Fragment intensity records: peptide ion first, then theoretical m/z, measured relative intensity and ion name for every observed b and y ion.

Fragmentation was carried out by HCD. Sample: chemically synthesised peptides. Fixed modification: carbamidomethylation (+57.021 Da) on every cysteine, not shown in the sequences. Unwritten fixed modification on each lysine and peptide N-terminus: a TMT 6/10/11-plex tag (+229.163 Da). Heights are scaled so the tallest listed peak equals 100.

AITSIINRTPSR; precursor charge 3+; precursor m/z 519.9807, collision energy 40
-----
175.119  62% y1
180.106  1% y3++
262.151  3% y2
301.207  26% b1
308.680  3% y5++
359.204  27% y3
365.701  3% y6++
414.291  26% b2
422.243  1% y7++
460.251  21% y4
478.785  2% y8++
515.339  30% b3
522.301  5% y9++
549.845  9% b8++
572.825  9% y10++
602.371  100% b4
616.353  2% y5
629.367  20% y11++
692.411  13% b11++
715.455  36% b5
730.395  4% y6
828.539  7% b6
843.480  3% y7
942.582  3% b7
956.564  1% y8
1043.596  2% y9
1144.643  3% y10
-----

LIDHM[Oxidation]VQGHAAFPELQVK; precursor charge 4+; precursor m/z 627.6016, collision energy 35
-----
238.176  1% y2++
343.254  12% b1
354.716  10% b4++
376.276  100% y1
426.227  19% b9+++
428.233  10% b5++
449.906  20% b10+++
456.338  3% b2
471.795  5% y6++
473.585  24% b11+++
475.344  89% y2
477.768  4% b6++
522.608  6% b12+++
541.797  6% b7++
570.308  11% b8++
571.365  26% b3
603.403  50% y3
638.837  32% b9++
674.356  33% b10++
708.424  8% b4
709.874  55% b11++
711.377  8% b17+++
716.487  18% y4
783.408  40% b12++
845.529  6% y5
855.460  8% b5
896.456  14% b14++
942.582  10% y6
954.528  6% b6
1082.587  3% b7
1139.608  5% b8
-----

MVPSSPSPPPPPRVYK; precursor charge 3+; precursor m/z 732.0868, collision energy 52
-----
361.211  100% b1
376.276  14% y1
460.279  49% b2
494.811  1% y6++
539.339  10% y2
543.337  4% y7++
557.332  1% b3
591.863  3% y8++
638.407  6% y3
644.364  6% b4
731.396  7% b5
891.561  1% y5
915.481  1% b7
988.614  3% y6
1085.667  3% y7
1182.720  3% y8
1279.772  1% y9
-----

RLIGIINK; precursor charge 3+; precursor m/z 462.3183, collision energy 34
-----
193.639  16% b1++
250.181  6% b2++
302.205  2% y3++
306.723  4% b3++
335.234  33% b4++
376.276  31% y1
386.271  9% b1
391.776  22% b5++
448.318  13% b6++
490.319  100% y2
499.355  4% b2
505.340  10% b7++
603.403  46% y3
612.439  3% b3
669.461  21% b4
716.487  4% y4
773.508  10% y5
782.545  23% b5
886.592  3% y6
895.629  6% b6
999.676  2% y7
1009.672  6% b7
-----

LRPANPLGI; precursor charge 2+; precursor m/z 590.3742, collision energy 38
-----
132.102  3% y1
189.123  6% y2
302.207  2% y3
334.226  4% b4++
343.254  4% b1
391.248  37% b5++
399.260  10% y4
439.774  100% b6++
496.316  43% b7++
499.355  5% b2
524.827  25% b8++
667.445  2% b4
681.393  1% y7
781.488  22% b5
837.494  2% y8
991.625  2% b7
1048.646  2% b8
-----